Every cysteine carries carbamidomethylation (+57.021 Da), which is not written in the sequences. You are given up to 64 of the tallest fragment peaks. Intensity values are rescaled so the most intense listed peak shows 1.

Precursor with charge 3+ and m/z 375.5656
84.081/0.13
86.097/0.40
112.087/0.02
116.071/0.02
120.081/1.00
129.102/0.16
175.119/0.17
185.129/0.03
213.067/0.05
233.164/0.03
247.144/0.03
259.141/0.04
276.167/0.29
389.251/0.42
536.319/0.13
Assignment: LKVFTFLTR 0.99
Modifications: none | Monoisotopic mass: 1123.6754 Da | Mass error: -0.4 ppm | Explained intensity: 90% | Backbone bonds with an ion: 4 of 8 | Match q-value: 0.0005 | Source protein: Tyrosine--tRNA ligase (tyrS, A0A147F452) | Measured neutral mass: 1123.675 Da | Residues the ladder does not order: L1-T5
Assigned peaks: 84.081 (imm K-NH3) | 86.097 (imm L/I) | 112.087 (imm R-NH3) | 120.081 (imm F) | 175.119 (y1) | 247.144 (internal VF) | 259.141 (y2-NH3) | 276.167 (y2) | 389.251 (y3) | 536.319 (y4)

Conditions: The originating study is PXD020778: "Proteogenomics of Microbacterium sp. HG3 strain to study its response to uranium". Taxonomy: Microbacterium sp. The sample: strain: HG3. Cleavage enzyme: trypsin. Recorded on Q Exactive HF.